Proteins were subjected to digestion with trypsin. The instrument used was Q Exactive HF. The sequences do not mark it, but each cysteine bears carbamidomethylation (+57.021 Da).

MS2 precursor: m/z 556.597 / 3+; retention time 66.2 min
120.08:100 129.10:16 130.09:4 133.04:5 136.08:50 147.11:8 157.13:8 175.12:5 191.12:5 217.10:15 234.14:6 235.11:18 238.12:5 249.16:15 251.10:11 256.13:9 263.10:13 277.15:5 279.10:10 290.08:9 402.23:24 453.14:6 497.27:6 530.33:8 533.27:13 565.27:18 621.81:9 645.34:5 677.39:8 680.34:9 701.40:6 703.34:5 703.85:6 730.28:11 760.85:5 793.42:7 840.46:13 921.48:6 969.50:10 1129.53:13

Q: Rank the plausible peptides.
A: FDYLCEYFKPASK - confident, 99%

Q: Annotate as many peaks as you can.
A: 120.08 (immonium F) | 136.08 (immonium Y) | 402.23 (y(4)) | 235.11 (a(2)) | 565.27 (y(9) 2+) | 129.10 (y(1)-H2O) | 249.16 (int(YL-CO)) | 263.10 (b(2)) | 1129.53 (y(9)) | 840.46 (y(7)) | 251.10 (int(DY-CO)) | 279.10 (int(DY)) | 969.50 (y(8)) | 256.13 (int(PAS)) | 290.08 (int(CE)) | 621.81 (y(10) 2+) | 677.39 (y(6)) | 147.11 (y(1)) | 530.33 (y(5)) | 453.14 (int(CEY)) | 234.14 (y(2)) | 703.85 (y(11) 2+ isotope) | 703.34 (y(11) 2+) | 133.04 (immonium C(cam)) | 277.15 (int(YL)) | 760.85 (y(12) 2+) | 238.12 (int(PAS-H2O)) | 130.09 (y(1)-NH3)

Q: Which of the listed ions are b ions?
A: b2.

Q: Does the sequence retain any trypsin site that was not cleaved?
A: No missed cleavages.